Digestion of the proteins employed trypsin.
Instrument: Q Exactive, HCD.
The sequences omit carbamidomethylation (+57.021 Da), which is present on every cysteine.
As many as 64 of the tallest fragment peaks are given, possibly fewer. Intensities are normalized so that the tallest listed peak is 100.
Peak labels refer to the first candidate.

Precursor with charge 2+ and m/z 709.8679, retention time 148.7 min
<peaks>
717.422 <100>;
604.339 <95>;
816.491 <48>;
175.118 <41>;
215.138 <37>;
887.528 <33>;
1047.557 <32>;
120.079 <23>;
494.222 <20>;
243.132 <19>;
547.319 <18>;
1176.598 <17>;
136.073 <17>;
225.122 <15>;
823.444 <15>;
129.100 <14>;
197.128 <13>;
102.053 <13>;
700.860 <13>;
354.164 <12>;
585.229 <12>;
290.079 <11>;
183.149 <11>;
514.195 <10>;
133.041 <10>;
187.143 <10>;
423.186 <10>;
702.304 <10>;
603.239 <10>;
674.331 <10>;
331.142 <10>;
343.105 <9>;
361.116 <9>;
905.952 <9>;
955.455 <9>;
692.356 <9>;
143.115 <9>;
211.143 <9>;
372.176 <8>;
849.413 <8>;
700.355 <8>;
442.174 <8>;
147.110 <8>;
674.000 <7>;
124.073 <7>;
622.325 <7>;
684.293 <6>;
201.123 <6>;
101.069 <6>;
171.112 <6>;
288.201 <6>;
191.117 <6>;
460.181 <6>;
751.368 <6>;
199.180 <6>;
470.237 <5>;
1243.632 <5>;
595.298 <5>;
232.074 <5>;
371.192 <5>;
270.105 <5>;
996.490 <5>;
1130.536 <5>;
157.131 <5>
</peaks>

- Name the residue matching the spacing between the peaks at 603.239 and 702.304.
  Subtraction gives 99.065, which matches the residue mass of valine (V) (99.068).

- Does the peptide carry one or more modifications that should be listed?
  None.

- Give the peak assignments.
  y1 = 175.118, y2 = 288.201, y5 = 547.319, y6 = 604.339, y7 = 717.422, y8 = 816.491, y9 = 887.528, y10 = 1047.557, y11 = 1176.598, b2 = 243.132, b3 = 372.176, b5 = 603.239, b6 = 702.304, b2-H2O = 225.122, b3-H2O = 354.164, b4-H2O = 514.195, b5-H2O = 585.229, b6-H2O = 684.293, a1 = 102.053, a2 = 215.138, precursor-H2O(2+) = 700.860, internal-AV = 171.112, internal-CA = 232.074, internal-EC = 290.079, internal-CAV = 331.142, internal-ECA-H2O = 343.105, internal-ECA = 361.116, internal-ECAV = 460.181

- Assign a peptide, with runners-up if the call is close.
  ELECAVLGGTTLR
How sure: firm, 99%

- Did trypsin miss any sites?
  The peptide contains none.

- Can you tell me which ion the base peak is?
  The peak at m/z 717.422 is the ion y7, which here means the last 7 residues (LGGTTLR), charge 1+.

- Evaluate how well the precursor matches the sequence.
  Error in ppm: -1.6 (calculated m/z 709.8690).

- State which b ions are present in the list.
  b2, b3, b5 and b6.